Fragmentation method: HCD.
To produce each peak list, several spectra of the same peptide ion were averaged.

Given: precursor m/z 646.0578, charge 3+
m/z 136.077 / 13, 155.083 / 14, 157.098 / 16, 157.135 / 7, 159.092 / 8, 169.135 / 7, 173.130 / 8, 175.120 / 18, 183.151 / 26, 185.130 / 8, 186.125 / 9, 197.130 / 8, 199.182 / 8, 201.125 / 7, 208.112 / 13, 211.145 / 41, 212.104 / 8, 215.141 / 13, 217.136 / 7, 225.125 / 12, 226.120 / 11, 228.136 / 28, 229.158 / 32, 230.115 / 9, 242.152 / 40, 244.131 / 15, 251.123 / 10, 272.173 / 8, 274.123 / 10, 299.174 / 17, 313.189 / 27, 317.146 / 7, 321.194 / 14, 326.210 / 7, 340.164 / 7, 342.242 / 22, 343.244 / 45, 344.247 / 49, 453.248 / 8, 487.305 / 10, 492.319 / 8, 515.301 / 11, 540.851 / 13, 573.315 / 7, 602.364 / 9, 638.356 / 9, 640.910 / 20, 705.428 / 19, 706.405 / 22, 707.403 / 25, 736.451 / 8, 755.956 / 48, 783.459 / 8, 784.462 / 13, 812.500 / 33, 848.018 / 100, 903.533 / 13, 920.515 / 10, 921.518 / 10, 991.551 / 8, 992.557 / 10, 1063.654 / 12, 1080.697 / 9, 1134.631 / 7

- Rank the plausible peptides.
  IQALTESLPVEVLLVRR
Confidence in the match: 99%

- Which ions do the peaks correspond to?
  848.018 (y15^2); 755.956 (y13^2); 242.152 (b2); 812.500 (y14^2); 313.189 (b3); 640.910 (y11^2); 705.428 (y12^2); 175.120 (y1); 540.851 (y9^2); 903.533 (y16-NH3^2); 225.125 (b2-NH3); 1080.697 (y9); 638.356 (b6-H2O)

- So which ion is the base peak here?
  The ion y15^2 gives the peak at m/z 848.018; it corresponds to the last 15 residues (ALTESLPVEVLLVRR), charge 2+.

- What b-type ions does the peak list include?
  b2 and b3.